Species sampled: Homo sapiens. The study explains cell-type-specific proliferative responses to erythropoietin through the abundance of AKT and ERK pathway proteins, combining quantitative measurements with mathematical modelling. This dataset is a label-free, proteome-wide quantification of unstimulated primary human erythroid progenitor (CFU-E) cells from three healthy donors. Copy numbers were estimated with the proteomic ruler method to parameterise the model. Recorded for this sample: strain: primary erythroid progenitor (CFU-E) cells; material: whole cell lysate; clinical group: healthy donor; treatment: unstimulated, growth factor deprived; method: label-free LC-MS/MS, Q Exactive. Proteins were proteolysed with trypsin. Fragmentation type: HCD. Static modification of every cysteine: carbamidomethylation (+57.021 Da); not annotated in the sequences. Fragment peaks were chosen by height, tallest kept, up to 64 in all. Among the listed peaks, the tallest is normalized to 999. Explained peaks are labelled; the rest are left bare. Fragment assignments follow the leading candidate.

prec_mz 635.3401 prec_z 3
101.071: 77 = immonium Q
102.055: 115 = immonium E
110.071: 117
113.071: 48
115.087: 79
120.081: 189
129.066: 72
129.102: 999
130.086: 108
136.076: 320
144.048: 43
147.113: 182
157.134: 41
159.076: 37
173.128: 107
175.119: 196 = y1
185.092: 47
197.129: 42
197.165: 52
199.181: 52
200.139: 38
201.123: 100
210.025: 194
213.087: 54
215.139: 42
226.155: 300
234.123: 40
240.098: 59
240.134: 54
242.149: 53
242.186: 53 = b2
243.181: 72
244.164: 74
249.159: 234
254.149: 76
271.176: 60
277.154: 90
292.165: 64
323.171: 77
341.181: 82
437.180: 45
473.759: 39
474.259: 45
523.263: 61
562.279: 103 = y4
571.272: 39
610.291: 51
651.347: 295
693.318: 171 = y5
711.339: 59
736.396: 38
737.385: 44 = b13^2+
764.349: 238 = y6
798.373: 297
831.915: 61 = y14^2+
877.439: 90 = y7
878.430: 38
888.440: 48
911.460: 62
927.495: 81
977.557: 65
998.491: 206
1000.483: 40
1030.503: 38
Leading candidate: KLLTEKDAQIAMMQQR [fairly confident]
Modified residues: none
Calculated monoisotopic mass: 1903.0019 Da
Error: -1.8 ppm
Explained intensity: 16%
Protein: Nuclear mitotic apparatus protein 1 (NUMA1, Q14980)
Residues: 242-257
Taxon: Homo sapiens
Observed mass: 1902.998 Da
Residues the ladder does not order: K1-L2, L3-Q9